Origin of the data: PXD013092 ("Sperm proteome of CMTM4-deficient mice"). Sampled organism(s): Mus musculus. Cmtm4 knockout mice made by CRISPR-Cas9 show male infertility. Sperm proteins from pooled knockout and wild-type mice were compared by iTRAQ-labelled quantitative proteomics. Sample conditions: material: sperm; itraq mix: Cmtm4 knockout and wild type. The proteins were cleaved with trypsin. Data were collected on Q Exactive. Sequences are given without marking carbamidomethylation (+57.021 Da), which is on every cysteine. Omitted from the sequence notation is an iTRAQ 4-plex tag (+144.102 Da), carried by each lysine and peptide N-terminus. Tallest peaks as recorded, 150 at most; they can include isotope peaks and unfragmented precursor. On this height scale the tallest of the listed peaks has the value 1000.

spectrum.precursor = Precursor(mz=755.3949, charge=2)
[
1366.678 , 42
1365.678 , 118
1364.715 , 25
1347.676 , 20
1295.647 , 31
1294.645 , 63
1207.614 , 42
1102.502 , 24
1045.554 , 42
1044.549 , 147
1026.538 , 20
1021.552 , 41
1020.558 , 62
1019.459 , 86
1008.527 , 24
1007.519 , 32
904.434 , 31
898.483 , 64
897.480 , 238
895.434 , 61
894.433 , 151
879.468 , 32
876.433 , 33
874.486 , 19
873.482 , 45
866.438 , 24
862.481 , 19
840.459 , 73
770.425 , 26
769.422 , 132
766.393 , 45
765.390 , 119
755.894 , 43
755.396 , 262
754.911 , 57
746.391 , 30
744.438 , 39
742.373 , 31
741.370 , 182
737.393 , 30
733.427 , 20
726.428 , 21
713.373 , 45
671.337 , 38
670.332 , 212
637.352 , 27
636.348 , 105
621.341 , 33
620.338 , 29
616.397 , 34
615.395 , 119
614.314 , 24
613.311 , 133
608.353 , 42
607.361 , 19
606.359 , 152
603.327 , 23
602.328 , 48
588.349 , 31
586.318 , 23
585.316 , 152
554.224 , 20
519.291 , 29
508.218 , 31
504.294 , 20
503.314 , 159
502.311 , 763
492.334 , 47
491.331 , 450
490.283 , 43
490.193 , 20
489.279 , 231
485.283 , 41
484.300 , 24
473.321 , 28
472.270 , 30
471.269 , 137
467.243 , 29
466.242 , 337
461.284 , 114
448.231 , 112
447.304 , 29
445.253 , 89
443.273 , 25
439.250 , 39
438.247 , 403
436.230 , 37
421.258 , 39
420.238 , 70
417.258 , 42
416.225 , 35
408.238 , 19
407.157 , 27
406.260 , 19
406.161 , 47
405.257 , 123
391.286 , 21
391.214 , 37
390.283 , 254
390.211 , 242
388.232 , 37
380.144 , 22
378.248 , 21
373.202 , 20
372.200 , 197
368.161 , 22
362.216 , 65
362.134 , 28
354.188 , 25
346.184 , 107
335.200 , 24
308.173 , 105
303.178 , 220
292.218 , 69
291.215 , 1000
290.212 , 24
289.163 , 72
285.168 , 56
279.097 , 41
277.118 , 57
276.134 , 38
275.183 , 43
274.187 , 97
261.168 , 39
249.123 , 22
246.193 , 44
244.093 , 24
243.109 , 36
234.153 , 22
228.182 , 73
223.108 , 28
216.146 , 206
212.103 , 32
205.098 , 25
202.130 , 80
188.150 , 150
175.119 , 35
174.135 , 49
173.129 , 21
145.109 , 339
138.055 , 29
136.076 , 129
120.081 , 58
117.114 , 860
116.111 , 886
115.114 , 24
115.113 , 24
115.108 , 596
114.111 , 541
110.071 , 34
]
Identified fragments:
291.215	y1 +K
390.283	y2 +V
491.331	y3 +T
606.359	y4 +D
769.422	y5 +Y
840.459	y6 +A
897.480	y7 +G
1044.549	y8 +F
1207.614	y9 +Y
1294.645	y10 +S
216.146	b1 +A
303.178	b2 +S
466.242	b3 +Y
613.311	b4 +F
670.332	b5 +G
741.370	b6 +A
904.434	b7 +Y
1019.459	b8 +D
274.187	y1-NH3
473.321	y3-H2O
588.349	y4-H2O
879.468	y7-H2O
1026.538	y8-H2O
285.168	b2-H2O
448.231	b3-H2O
1102.502	b9-H2O
188.150	a1
275.183	a2
438.247	a3
585.316	a4
713.373	a6
876.433	a7
746.391	p-H2O++
755.396	p++
205.098	internal FG
276.134	internal FGA
279.097	internal YD
362.134	internal YDT-H2O
368.161	internal YFG
380.144	internal YDT
407.157	internal GAYD
120.081	immonium F
136.076	immonium Y
145.109	intact tag
114.111	reporter
115.108	reporter
115.113	reporter
115.114	reporter
116.111	reporter
117.114	reporter
292.218	y1 isotope
391.286	y2 isotope
439.250	a3 isotope
467.243	b3 isotope
492.334	y3 isotope
586.318	a4 isotope
607.361	y4 isotope
614.314	b4 isotope
671.337	b5 isotope
742.373	b6 isotope
755.894	p++ isotope
770.425	y5 isotope
898.483	y7 isotope
1045.554	y8 isotope
1295.647	y10 isotope
Proposed sequence: ASYFGAYDTVK
Match confidence: confident, 99%
Modified residues: only the fixed ones | Molecular formula: C65[13C]6H104N14[15N]2O20 | Precursor error: -0.2 ppm | Bonds covered: 10 of 10 | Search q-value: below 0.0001 | Order not shown by the fragments: none